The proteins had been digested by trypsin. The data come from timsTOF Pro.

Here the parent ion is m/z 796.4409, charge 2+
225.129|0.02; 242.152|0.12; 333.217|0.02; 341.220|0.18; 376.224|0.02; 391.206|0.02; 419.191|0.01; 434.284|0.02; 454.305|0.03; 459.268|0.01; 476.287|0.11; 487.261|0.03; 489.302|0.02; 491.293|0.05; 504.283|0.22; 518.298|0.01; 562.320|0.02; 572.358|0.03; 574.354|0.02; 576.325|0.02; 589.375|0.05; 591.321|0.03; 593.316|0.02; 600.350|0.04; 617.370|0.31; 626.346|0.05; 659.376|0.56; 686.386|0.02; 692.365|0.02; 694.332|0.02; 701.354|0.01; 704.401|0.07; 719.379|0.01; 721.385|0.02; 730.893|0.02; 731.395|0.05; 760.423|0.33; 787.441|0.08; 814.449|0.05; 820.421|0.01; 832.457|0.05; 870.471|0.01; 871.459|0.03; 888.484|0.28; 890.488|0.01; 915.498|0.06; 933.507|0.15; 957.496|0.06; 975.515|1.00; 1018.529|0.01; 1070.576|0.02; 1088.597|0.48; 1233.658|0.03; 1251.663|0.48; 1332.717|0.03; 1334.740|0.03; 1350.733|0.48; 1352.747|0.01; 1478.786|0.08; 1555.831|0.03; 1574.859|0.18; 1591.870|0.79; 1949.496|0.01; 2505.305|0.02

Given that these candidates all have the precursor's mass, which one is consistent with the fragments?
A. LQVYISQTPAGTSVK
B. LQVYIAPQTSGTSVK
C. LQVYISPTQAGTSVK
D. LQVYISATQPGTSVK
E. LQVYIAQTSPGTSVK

A, i.e. LQVYISQTPAGTSVK. Count the b and y ions that match: 17 for A, 10 for B, 13 for C, 12 for D and 10 for E.

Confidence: 0.99
Assigned peaks: 242.152 (b2) | 333.217 (y3) | 341.220 (b3) | 376.224 (int(VYI)) | 476.287 (a4) | 487.261 (b4-NH3) | 504.283 (b4) | 562.320 (y6) | 589.375 (a5) | 617.370 (b5) | 659.376 (y7) | 686.386 (b6-H2O) | 704.401 (b6) | 730.893 (y14-H2O²⁺) | 760.423 (y8) | 787.441 (prec-H2O²⁺) | 814.449 (b7-H2O) | 832.457 (b7) | 870.471 (y9-H2O) | 871.459 (y9-NH3) | 888.484 (y9) | 915.498 (b8-H2O) | 933.507 (b8) | 957.496 (y10-H2O) | 975.515 (y10) | 1088.597 (y11) | 1233.658 (y12-H2O) | 1251.663 (y12) | 1332.717 (y13-H2O) | 1350.733 (y13) | 1478.786 (y14) | 1591.870 (prec)